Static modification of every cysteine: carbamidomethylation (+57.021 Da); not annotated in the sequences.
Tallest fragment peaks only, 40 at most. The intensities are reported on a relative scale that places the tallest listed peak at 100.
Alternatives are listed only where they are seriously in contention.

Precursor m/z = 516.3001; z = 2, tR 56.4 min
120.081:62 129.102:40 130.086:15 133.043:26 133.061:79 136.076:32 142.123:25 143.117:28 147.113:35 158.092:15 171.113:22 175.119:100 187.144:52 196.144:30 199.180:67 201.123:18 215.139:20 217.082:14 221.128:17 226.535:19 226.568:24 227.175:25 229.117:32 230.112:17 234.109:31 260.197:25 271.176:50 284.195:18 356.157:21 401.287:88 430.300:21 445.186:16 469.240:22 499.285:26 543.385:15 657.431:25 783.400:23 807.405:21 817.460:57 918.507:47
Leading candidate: LTCNLGILK
Confidence in the match: 99%
Modifications: only the fixed ones
Elemental formula: C45H82N12O13S
Precursor mass error: +1.1 ppm
Intensity explained: 31%
Backbone bonds with an ion: 7 of 8
Neutral mass: 1030.586 Da
What each peak is: 817.460 y7; 187.144 a2; 918.507 y8; 129.102 y1-H2O; 147.113 y1; 133.043 imm(C(cam)); 260.197 y2; 657.431 y6; 430.300 y4; 215.139 b2; 284.195 internal LGI; 445.186 internal CNLG; 130.086 y1-NH3; 543.385 y5

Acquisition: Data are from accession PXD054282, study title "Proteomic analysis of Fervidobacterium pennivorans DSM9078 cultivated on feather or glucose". Sample from Fervidobacterium pennivorans DSM 9078. Experimental condition: strain: DSM 9078; genome: CP003260. For digestion, trypsin was used. Mass spectrometer: Orbitrap Exploris 480.